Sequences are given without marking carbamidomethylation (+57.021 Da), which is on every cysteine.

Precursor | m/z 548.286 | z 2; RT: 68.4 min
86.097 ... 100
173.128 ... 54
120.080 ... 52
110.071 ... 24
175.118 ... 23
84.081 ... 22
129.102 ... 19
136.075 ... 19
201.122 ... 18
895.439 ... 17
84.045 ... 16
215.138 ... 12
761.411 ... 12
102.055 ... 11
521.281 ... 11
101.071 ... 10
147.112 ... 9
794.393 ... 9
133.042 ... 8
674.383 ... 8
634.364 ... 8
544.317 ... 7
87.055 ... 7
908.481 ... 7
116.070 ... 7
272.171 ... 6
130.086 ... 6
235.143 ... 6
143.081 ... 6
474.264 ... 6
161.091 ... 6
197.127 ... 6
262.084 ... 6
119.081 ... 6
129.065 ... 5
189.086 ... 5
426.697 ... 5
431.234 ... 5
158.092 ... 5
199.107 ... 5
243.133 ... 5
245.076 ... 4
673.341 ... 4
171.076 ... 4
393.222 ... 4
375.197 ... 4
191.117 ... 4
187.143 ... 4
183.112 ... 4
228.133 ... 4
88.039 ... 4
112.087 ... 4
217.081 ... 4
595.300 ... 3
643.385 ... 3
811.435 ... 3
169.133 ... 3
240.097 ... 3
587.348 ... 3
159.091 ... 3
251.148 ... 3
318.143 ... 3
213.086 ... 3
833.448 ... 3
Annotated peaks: 175.118 y1 +R, 393.222 y3 +AF, 521.281 y4 +Q, 634.364 y5 +I, 794.393 y6 +C, 895.439 y7 +T, 201.122 b2 +SI, 158.092 y1-NH3, 183.112 b2-H2O, 173.128 a2, 187.143 internal IT-CO, 197.127 internal IT-H2O, 215.138 internal IT, 262.084 internal TC, 84.045 imm Q-NH3, 86.097 imm L/I, 101.071 imm Q, 112.087 imm R-NH3, 120.080 imm F, 133.042 imm C(cam)
Top candidate: SITCIQAFR
P(correct): 99%
Lower-ranked matches: -
Modifications: only the fixed ones
Elemental formula: C47H78N14O14S
Monoisotopic mass: 1094.5543 Da
Explained intensity: 56%
Backbone bonds with an ion: 6 of 8
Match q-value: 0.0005
Protein match: X-ray repair cross-complementing protein 5 (XRCC5, A0A671Z2U5)
Residues: 635-643
Species: Sparus aurata
Measured neutral mass: 1094.557 Da
Stretches of unproven order: S1-I2, A7-F8

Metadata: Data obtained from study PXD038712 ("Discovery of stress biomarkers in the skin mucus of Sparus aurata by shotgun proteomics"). The material is from Sparus aurata. Sample details: material: skin mucus; treatment: repeated net-handling. For digestion, trypsin was used. For these measurements the instrument was Q Exactive.